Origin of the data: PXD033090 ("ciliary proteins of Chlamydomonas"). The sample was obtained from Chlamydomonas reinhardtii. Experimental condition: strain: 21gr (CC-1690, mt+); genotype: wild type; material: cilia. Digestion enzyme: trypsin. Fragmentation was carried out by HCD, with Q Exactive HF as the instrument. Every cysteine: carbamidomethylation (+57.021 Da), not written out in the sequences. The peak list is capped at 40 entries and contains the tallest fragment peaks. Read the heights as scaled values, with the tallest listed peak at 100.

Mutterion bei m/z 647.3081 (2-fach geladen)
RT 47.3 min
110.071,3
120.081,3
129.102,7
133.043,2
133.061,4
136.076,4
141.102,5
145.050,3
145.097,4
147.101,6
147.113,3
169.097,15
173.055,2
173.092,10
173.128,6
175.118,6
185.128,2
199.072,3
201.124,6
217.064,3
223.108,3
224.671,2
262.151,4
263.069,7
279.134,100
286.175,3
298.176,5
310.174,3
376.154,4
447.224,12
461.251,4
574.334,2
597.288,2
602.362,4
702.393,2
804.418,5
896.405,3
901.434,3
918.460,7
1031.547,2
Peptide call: M[+15.9949]DLNSDNLISR
Chance of being right: 99%
Modified residues: oxidation on M1; Molecular formula: C51H88N16O21S; Precursor error: -1.1 ppm; Matched intensity: 16%; Bonds covered: 6 of 10; Taxon: Chlamydomonas reinhardtii; Order not shown by the fragments: M1-D2, S5-D6, N7-I9
Fragment assignments:
- 175.118: y1
- 199.072: b2-CH4SO
- 262.151: y2
- 263.069: b2
- 376.154: b3
- 602.362: y5
- 804.418: y7
- 901.434: y8-NH3
- 918.460: y8
- 1031.547: y9